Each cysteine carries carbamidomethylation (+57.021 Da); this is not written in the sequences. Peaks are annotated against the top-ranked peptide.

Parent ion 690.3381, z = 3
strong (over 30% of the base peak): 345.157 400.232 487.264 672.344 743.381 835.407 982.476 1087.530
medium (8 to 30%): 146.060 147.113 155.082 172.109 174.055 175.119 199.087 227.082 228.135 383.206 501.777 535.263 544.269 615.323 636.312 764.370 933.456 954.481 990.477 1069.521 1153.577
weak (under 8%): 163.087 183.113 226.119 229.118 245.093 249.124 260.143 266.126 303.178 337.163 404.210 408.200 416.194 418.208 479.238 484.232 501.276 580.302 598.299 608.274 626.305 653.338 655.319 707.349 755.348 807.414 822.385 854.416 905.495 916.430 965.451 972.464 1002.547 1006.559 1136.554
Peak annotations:
175.119 y1 +R
303.178 y3 +GA
400.232 y4 +P
487.264 y5 +S
615.323 y6 +Q
672.344 y7 +G
743.381 y8 +A
933.456 y9 +W[+3.9949]
990.477 y10 +G
1087.530 y11 +P
544.269 y11++
228.135 b3 +GAV
636.312 b7
764.370 b8 +Q
835.407 b9 +A
418.208 b9++
982.476 b10 +F
1136.554 b12 +PG
383.206 y4-NH3
598.299 y6-NH3
655.319 y7-NH3
916.430 y9-NH3
972.464 y10-H2O
1069.521 y11-H2O
535.263 y11-H2O++
965.451 b10-NH3
807.414 a9
954.481 a10
155.082 int. PG
226.119 int. PGA
229.118 int. VE
266.126 int. HQ
337.163 int. AHQ
345.157 int. PGW[+3.9949]
408.200 int. AAHQ
416.194 int. PGW[+3.9949]A
484.232 int. HQAF
Interpretation: GAVEAAHQAFPGW[+3.9949]AGQSPGAR (confidence 0.90)
Molecular formula: C90H133N29O28
Calculated monoisotopic mass: 2067.9875 Da
Mass error: +2.4 ppm
Protein: Aldehyde dehydrogenase family 16 member A1 (ALDH16A1, Q8IZ83)
Protein positions: 568-588
Residues whose order the peaks leave open: G1-V3, E4-H7, G19-A20

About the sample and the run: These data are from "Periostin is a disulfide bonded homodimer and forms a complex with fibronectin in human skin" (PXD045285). organism=Homo sapiens. Enzyme used for proteolysis: trypsin. Fragmentation was carried out by HCD, with Orbitrap Eclipse as the instrument.